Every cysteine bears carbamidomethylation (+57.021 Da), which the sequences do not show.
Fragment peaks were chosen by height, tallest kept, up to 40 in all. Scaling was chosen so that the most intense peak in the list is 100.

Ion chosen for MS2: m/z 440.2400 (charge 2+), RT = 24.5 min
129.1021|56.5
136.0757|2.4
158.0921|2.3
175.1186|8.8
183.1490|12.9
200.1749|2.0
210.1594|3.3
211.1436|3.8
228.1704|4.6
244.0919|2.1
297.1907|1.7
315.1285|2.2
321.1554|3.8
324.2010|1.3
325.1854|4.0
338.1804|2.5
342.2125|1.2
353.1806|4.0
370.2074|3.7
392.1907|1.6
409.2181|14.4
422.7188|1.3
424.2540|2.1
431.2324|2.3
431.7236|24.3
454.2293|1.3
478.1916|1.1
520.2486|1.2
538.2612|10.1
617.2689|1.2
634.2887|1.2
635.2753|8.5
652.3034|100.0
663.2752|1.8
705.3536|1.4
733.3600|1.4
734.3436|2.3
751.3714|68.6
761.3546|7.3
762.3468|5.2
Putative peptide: KVNEAYR (probable, 90%)
Mods: none
Chemical formula: C38H62N12O12
Precursor mass error: +5.0 ppm
Backbone bonds with an ion: 6 of 6
Organism: Homo sapiens
Residues whose order the peaks leave open: none
Explained peaks:
129.1021|56.5 (?)
136.0757|2.4 (imm(Y))
158.0921|2.3 (y1-NH3)
175.1186|8.8 (y1)
183.1490|12.9 (?)
200.1749|2.0 (a2)
210.1594|3.3 (b2-H2O)
211.1436|3.8 (b2-NH3)
228.1704|4.6 (b2)
244.0919|2.1 (int(NE))
297.1907|1.7 (?)
315.1285|2.2 (int(NEA))
321.1554|3.8 (y2-NH3)
324.2010|1.3 (b3-H2O)
325.1854|4.0 (b3-NH3)
338.1804|2.5 (y2)
342.2125|1.2 (b3)
353.1806|4.0 (b6++)
370.2074|3.7 (?)
392.1907|1.6 (y3-NH3)
409.2181|14.4 (y3)
422.7188|1.3 (?)
424.2540|2.1 (?)
431.2324|2.3 (p-H2O++)
431.7236|24.3 (p-NH3++)
454.2293|1.3 (b4-NH3)
478.1916|1.1 (int(NEAY))
520.2486|1.2 (y4-H2O)
538.2612|10.1 (y4)
617.2689|1.2 (?)
634.2887|1.2 (y5-H2O)
635.2753|8.5 (y5-NH3)
652.3034|100.0 (y5)
663.2752|1.8 (?)
705.3536|1.4 (b6)
733.3600|1.4 (y6-H2O)
734.3436|2.3 (y6-NH3)
751.3714|68.6 (y6)
761.3546|7.3 (?)
762.3468|5.2 (?)

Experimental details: Taxon: Homo sapiens. MS/MS fragmentation: HCD.